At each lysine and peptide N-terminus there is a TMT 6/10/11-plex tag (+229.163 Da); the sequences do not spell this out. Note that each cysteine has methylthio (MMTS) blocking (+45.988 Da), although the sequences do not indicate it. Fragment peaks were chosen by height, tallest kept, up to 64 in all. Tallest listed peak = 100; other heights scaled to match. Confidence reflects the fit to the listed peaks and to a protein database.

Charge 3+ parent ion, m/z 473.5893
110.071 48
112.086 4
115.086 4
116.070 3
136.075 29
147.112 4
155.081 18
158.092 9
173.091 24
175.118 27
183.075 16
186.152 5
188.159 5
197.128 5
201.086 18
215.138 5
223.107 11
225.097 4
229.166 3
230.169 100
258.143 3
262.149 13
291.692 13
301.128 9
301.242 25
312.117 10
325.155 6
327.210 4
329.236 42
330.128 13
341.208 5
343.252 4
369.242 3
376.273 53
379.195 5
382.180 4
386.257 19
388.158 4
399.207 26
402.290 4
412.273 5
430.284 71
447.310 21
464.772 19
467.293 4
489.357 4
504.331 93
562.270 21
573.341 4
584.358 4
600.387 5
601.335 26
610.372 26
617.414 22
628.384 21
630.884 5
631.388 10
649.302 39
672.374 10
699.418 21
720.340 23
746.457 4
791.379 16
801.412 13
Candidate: VTPTAASYHSR
Confidence in the match: 99%
Other candidates: none in contention
Monoisotopic mass: 1417.7517 Da; Mass error: -3.9 ppm; Matched intensity: 59%; Backbone bonds with an ion: 9 of 10
Matched peaks: immonium H (110.071); immonium R-NH3 (112.086); immonium Y (136.075); internal-TA-H2O (155.081); y1-NH3 (158.092); internal-TA (173.091); y1 (175.118); internal-HS (225.097); tag ion (230.169); y2 (262.149); internal-YH (301.128); a1 (301.242); y5^2+ (325.155); b1 (329.236); y3-NH3 (382.180); internal-SYH (388.158); y3 (399.207); a2 (402.290); b2-H2O (412.273); b2 (430.284); y4 (562.270); a4 (600.387); b4-H2O (610.372); b4 (628.384); y5 (649.302); b5 (699.418); y6 (720.340); y7 (791.379)

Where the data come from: The study's record names Mus musculus and Rattus norvegicus. Digestion was done with trypsin. Which instrument? Q Exactive HF.